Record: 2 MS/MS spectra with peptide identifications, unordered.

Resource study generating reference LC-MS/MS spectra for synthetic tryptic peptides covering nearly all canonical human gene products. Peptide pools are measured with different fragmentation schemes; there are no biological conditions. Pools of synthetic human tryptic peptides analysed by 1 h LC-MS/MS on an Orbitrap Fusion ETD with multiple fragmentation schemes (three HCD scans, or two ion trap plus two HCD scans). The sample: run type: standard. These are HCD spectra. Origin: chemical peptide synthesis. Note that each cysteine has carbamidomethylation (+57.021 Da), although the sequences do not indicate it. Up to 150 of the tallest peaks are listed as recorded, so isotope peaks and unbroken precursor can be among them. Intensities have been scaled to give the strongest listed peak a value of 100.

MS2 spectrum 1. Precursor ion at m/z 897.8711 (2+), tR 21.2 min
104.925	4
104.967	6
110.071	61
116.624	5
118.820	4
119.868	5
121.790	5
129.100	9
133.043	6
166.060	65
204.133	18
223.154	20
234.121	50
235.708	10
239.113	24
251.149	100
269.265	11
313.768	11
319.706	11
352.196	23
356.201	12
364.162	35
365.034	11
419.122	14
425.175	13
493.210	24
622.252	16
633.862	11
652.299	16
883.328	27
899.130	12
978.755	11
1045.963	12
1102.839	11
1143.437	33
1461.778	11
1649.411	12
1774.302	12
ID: IHTGENPYTCEECGK
How sure: 99%
PTMs: only the fixed ones; Mass error: -4.0 ppm; Intensity explained: 59%
Peak identities:
- y2, 204.133
- y3, 364.162
- y4, 493.210
- y5, 622.252
- y7, 883.328
- y9, 1143.437
- b2, 251.149
- b3, 352.196
- b6, 652.299
- y1-H2O, 129.100
- a2, 223.154
- HT internal, 239.113
- CEE internal, 419.122
- HTGE internal, 425.175
- imm. H, 110.071
- imm. C(cam), 133.043

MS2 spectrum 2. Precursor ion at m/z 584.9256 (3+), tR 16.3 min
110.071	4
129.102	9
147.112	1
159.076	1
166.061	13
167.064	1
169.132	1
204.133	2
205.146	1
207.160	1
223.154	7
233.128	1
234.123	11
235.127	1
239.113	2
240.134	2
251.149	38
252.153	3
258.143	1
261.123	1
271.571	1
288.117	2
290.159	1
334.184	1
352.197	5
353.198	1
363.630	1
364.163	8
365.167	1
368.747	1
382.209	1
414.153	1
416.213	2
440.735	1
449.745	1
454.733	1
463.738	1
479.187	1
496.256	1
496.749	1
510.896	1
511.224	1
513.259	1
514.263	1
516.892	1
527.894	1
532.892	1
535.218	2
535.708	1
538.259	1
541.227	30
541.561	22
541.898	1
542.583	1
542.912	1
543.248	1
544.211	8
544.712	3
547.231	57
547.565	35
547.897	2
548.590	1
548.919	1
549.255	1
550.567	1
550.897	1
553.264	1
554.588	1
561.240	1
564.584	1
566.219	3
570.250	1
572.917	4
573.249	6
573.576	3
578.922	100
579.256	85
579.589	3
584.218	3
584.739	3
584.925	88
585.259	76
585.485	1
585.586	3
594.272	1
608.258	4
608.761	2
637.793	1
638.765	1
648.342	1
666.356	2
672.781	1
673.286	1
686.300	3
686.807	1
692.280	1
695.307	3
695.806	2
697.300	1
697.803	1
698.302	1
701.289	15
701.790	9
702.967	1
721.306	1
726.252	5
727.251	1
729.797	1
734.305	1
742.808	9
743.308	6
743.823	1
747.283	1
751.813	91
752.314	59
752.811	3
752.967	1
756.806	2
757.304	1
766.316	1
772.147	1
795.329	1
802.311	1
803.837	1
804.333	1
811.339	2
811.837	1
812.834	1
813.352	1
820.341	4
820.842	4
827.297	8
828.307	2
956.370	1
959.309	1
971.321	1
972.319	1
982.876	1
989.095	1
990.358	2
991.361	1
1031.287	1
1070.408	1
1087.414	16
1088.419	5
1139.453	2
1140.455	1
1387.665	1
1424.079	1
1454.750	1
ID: IHTGEKPYTCSDCGK
How sure: 99%
PTMs: only the fixed ones; Mass error: -3.3 ppm; Intensity explained: 84%
Peak identities:
- y1, 147.112
- y2, 204.133
- y3, 364.163
- y4, 479.187
- y5, 566.219
- y6, 726.252
- y6++, 363.630
- y7, 827.297
- y7++, 414.153
- y8, 990.358
- y9, 1087.414
- y9++, 544.211
- y10++, 608.258
- y11++, 672.781
- y12++, 701.289
- y13++, 751.813
- y14++, 820.341
- y14+++, 547.231
- b2, 251.149
- b3, 352.197
- b5, 538.259
- b6, 666.356
- b7++, 382.209
- b8++, 463.738
- b9++, 514.263
- b10++, 594.272
- b11++, 637.793
- b12++, 695.307
- b14++, 803.837
- y1-H2O, 129.102
- y12-H2O++, 692.280
- y13-H2O++, 742.808
- y14-H2O++, 811.339
- b3-H2O, 334.184
- b6-H2O, 648.342
- b8-H2O++, 454.733
- b12-H2O++, 686.300
- b13-H2O++, 766.316
- a2, 223.154
- precursor-H2O+++, 578.922
- precursor+++, 584.925
- TG internal, 159.076
- PY-CO internal, 233.128
- HT internal, 239.113
- EK-H2O internal, 240.134
- EK internal, 258.143
- PY internal, 261.123
- TGE internal, 288.117
- TGEK internal, 416.213
- imm. H, 110.071
- b2 13C, 252.153
- b3 13C, 353.198
- y3 13C, 365.167
- y9++ 13C, 544.712
- y14+++ 13C, 547.565
- y14+++ 13C2, 547.897
- precursor-H2O+++ 13C, 579.256
- precursor-H2O+++ 13C2, 579.589
- precursor+++ 13C, 585.259
- y10++ 13C, 608.761
- y11++ 13C, 673.286
- b12-H2O++ 13C, 686.807
- b12++ 13C, 695.806
- y12++ 13C, 701.790
- y6 13C, 727.251
- y13-H2O++ 13C, 743.308
- y13++ 13C, 752.314
- y13++ 13C2, 752.811
- b14++ 13C, 804.333
- y14-H2O++ 13C, 811.837
- y14++ 13C, 820.842
- y7 13C, 828.307
- y8 13C, 991.361
- y9 13C, 1088.419